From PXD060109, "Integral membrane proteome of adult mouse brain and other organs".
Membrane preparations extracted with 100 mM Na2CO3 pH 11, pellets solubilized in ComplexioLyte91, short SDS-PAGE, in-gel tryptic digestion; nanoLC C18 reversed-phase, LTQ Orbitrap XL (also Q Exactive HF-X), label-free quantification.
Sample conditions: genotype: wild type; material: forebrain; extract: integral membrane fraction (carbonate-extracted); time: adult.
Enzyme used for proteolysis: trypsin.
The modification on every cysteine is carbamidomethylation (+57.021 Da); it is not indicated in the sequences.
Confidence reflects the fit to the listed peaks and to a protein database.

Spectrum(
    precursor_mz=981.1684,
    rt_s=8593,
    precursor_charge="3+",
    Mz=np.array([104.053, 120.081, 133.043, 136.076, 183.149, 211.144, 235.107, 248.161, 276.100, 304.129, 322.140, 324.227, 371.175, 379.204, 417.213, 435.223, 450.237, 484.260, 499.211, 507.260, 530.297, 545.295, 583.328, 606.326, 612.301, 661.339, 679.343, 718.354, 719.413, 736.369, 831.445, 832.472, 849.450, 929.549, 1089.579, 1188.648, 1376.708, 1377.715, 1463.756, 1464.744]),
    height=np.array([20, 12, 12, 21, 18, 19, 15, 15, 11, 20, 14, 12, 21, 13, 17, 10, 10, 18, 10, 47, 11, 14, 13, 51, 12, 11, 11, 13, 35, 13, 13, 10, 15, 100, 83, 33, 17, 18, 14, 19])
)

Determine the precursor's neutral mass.
2940.483 Da, where the mass equals 3 times (m/z − 1.00728).

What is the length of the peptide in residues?
It has 29 residues.

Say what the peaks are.
248.161,y2 +TK
379.204,y3 +M
450.237,y4 +A
507.260,y5 +G
606.326,y6 +V
719.413,y7 +I
929.549,y9 +PI
1089.579,y10 +C
545.295,y10 2+
1188.648,y11 +V
1376.708,y13 +GM
1463.756,y14 +S
235.107,b2 +YA
322.140,b3 +S
435.223,b4 +I
679.343,b6 +LM
736.369,b7 +G
849.450,b8 +I
304.129,b3-H2O
417.213,b4-H2O
530.297,b5-H2O
661.339,b6-H2O
718.354,b7-H2O
831.445,b8-H2O
183.149,internal PI-CO
211.144,internal PI
276.100,internal SGM
324.227,internal PII
371.175,internal CPI
484.260,internal CPII
104.053,M immonium
133.043,C(cam) immonium
136.076,Y immonium
1377.715,y13 iso1

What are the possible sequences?
YASILMGISDGVGTLSGMVCPIIVGAMTK [almost certain, 99%]

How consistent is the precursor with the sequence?
theoretical_mz=981.1684; error=0.0 ppm.